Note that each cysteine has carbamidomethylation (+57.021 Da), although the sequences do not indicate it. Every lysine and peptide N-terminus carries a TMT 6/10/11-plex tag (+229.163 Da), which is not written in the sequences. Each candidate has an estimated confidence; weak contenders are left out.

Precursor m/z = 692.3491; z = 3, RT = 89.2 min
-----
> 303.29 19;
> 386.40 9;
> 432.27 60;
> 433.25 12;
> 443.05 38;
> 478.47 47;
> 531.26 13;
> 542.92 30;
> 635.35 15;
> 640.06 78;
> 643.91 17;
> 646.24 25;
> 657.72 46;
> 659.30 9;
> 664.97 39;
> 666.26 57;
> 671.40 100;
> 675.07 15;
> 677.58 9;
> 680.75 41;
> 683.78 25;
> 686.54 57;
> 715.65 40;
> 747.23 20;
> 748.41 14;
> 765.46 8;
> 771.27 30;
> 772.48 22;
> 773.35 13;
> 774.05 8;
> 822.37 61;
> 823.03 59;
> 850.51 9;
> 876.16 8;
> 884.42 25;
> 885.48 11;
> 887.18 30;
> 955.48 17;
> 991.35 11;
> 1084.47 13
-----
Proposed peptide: AEEVILAEDETDVEQR, probability 99%
Molecular formula: C84[13C]4H144N21[15N]O35
Theoretical neutral mass: 2074.0269 Da
Precursor error: -0.7 ppm
Matched intensity: 46%
Protein match: Voltage-dependent P/Q-type calcium channel subunit alpha-1A (Cacna1a, P97445)
Neutral mass: 2074.025 Da
Ions assigned: b13²⁺ = 822.37; y3 = 432.27; p-H2O³⁺ = 686.54; b11²⁺ = 715.65; b10²⁺ = 664.97; b8²⁺ = 542.92; b5 = 771.27; b14²⁺ = 887.18; y5 = 646.24; b6 = 884.42; y6 = 747.23; y2 = 303.29; b7 = 955.48; y11-H2O²⁺ = 643.91; b8 = 1084.47; y4 = 531.26; y3 M+1 = 433.25; y8 = 991.35; b6 M+1 = 885.48; y7 = 876.16

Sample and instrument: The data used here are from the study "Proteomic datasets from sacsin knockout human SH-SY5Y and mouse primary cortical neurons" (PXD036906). Biological source: Mus musculus. Peptides were produced with trypsin as the protease. Spectra were acquired by CID fragmentation. Fragment masses are of low resolution, good to about 0.5 m/z.